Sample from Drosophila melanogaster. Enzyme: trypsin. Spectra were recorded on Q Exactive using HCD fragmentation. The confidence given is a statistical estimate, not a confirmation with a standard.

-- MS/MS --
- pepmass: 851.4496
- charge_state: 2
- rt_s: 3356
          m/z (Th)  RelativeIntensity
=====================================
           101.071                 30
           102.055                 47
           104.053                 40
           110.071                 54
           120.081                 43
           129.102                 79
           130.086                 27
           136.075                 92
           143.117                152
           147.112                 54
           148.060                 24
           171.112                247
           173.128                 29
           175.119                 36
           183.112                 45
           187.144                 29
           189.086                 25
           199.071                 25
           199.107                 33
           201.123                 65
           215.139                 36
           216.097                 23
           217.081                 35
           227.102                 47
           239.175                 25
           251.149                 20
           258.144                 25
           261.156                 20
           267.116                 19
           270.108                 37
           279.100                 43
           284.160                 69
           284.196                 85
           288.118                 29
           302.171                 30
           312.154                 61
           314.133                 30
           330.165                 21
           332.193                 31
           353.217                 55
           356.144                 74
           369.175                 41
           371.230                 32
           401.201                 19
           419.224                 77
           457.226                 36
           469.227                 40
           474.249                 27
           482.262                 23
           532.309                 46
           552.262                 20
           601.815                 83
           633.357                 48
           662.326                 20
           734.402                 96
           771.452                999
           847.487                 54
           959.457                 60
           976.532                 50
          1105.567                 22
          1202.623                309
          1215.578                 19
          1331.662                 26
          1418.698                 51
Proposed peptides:
* AVLSEPEEITTLSGQK - 99%
Chemical formula: C73H124N18O28 | Precursor mass error: +0.8 ppm | Share of listed intensity explained: 49% | From protein: Cleavage and polyadenylation specificity factor 73 (Cpsf73, Q9VE51) | Protein's organism: Drosophila melanogaster | Observed mass: 1700.885 Da
What each peak is: 101.071 [Imm-Q]; 102.055 [Imm-E]; 129.102 [y1-18]; 130.086 [y1-17]; 143.117 [a2]; 147.112 [y1]; 171.112 [b2]; 258.144 [y2-17]; 284.160 [int. TLS-18]; 284.196 [b3]; 302.171 [int. TLS]; 312.154 [int. LSE-18]; 314.133 [int. SEP]; 330.165 [int. LSE]; 332.193 [y3]; 353.217 [b4-18]; 356.144 [int. EPE]; 371.230 [b4]; 419.224 [y4]; 469.227 [int. PEEI]; 482.262 [b5-18]; 532.309 [y5]; 601.815 [y11^2]; 633.357 [y6]; 734.402 [y7]; 847.487 [y8]; 976.532 [y9]; 1105.567 [y10]; 1202.623 [y11]; 1331.662 [y12]; 1418.698 [y13]